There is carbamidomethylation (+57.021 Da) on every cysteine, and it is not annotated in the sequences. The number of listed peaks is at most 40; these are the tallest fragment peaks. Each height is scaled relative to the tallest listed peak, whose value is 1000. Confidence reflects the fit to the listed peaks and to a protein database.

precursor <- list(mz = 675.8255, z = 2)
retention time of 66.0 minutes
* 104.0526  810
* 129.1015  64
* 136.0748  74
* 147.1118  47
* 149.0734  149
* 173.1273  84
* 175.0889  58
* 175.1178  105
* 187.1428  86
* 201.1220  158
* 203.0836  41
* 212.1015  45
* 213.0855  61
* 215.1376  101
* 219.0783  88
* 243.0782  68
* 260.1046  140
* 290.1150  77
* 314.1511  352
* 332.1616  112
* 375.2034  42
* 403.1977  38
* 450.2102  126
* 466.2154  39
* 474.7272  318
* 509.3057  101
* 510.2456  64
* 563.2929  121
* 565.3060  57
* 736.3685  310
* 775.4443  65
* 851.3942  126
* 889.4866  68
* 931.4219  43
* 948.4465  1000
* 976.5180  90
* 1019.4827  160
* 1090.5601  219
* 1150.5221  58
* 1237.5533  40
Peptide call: LSMAPDGNGGLYR
Assignment confidence: very strong, 99%
Molecular formula: C57H91N17O19S
Theoretical neutral mass: 1349.6398 Da
Precursor mass error: -2.5 ppm
Explained intensity: 74%
Backbone bonds with an ion: 8 of 12
From protein: UDP-N-acetylhexosamine pyrophosphorylase (UAP1, A0A671W0J6)
Residues: 217-229
Observed mass: 1349.636 Da
Ion assignments:
* 104.0526  810 = Imm-M
* 129.1015  64 = n/a
* 136.0748  74 = Imm-Y
* 147.1118  47 = n/a
* 149.0734  149 = n/a
* 173.1273  84 = a2
* 175.0889  58 = internal-MA-CO
* 175.1178  105 = y1
* 187.1428  86 = n/a
* 201.1220  158 = b2
* 203.0836  41 = internal-MA
* 212.1015  45 = n/a
* 213.0855  61 = internal-PD
* 215.1376  101 = n/a
* 219.0783  88 = internal-SM
* 243.0782  68 = n/a
* 260.1046  140 = n/a
* 290.1150  77 = internal-SMA
* 314.1511  352 = b3-H2O
* 332.1616  112 = b3
* 375.2034  42 = a4
* 403.1977  38 = b4
* 450.2102  126 = n/a
* 466.2154  39 = y9-NH3²⁺
* 474.7272  318 = y9²⁺
* 509.3057  101 = n/a
* 510.2456  64 = y10²⁺
* 563.2929  121 = n/a
* 565.3060  57 = y5
* 736.3685  310 = y7
* 775.4443  65 = n/a
* 851.3942  126 = y8
* 889.4866  68 = n/a
* 931.4219  43 = y9-NH3
* 948.4465  1000 = y9
* 976.5180  90 = n/a
* 1019.4827  160 = y10
* 1090.5601  219 = n/a
* 1150.5221  58 = y11
* 1237.5533  40 = y12

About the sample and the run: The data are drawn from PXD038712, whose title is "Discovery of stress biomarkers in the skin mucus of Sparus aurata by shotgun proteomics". Derived from Sparus aurata. Sample conditions: material: skin mucus; treatment: hypoxia. Proteolytic enzyme: trypsin. The data come from Q Exactive.